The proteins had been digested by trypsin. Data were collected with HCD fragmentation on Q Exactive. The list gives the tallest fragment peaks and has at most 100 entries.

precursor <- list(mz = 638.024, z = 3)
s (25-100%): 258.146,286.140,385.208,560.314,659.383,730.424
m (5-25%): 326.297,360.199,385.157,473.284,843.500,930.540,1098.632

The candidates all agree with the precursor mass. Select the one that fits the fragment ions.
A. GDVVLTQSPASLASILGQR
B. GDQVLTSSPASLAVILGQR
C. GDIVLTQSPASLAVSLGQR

C fits best.

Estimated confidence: 99%
Fragment matches:
a3	258.146
y7	730.424
b3	286.140
y6	659.383
y5	560.314
b4	385.208
y9	930.540
y4	473.284
y8	843.500
y11	1098.632
y3	360.199